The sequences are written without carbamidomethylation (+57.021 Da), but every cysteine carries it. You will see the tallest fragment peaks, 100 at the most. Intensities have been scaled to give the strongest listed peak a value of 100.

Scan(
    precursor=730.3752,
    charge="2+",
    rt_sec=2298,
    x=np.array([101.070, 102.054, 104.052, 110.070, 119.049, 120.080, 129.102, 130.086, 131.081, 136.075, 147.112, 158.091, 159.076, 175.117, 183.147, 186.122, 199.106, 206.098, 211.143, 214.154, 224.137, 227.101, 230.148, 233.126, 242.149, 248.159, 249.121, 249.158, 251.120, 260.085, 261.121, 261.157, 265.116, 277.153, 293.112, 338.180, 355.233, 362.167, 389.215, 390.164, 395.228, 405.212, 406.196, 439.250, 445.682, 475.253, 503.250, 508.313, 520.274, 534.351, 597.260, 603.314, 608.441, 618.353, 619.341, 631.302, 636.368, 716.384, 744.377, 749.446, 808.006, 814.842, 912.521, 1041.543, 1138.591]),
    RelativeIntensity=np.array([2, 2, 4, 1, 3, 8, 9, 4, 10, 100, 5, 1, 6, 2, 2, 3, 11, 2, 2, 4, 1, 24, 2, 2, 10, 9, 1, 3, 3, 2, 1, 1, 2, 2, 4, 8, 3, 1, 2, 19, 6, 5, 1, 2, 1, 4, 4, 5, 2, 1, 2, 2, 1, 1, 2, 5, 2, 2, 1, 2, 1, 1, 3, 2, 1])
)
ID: SAYPEYIQLFTK (prob. 99%)
Mods: none
Formula: C70H102N14O20
Calculated mass: 1458.7395 Da
Mass error: -2.5 ppm
Backbone bonds with an ion: 10 of 11
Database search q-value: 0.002
Protein's organism: Clonorchis sinensis
Measured neutral mass: 1458.736 Da
Termini: one end was not made by the enzyme
Residues the ladder does not order: S1-A2
Assigned peaks:
* 101.070 = immonium Q
* 102.054 = immonium E
* 120.080 = immonium F
* 129.102 = y(1)-H2O
* 130.086 = y(1)-NH3
* 131.081 = a(2)
* 136.075 = immonium Y
* 147.112 = y(1)
* 159.076 = b(2)
* 199.106 = internal PE-CO
* 214.154 = internal IQ-CO
* 227.101 = internal PE
* 230.148 = y(2)-H2O
* 233.126 = internal YP-CO
* 242.149 = internal IQ
* 248.159 = y(2)
* 249.121 = internal FT
* 249.158 = internal YI-CO
* 261.121 = internal YP
* 261.157 = internal LF
* 265.116 = internal EY-CO
* 277.153 = internal YI
* 293.112 = internal EY
* 355.233 = internal IQL
* 389.215 = internal QLF
* 390.164 = internal YPE
* 395.228 = y(3)
* 405.212 = internal YIQ
* 406.196 = internal EYI
* 503.250 = internal PEYI
* 508.313 = y(4)
* 618.353 = y(5)-H2O
* 619.341 = y(5)-NH3
* 631.302 = internal PEYIQ
* 636.368 = y(5)
* 749.446 = y(6)
* 912.521 = y(7)
* 1041.543 = y(8)
* 1138.591 = y(9)

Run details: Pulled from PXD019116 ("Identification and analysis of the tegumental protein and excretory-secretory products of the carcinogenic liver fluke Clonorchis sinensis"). The study's record names Rattus norvegicus and Clonorchis sinensis. Experimental condition: time: adult stage. Digestion was done with trypsin. Run on LTQ Orbitrap Elite.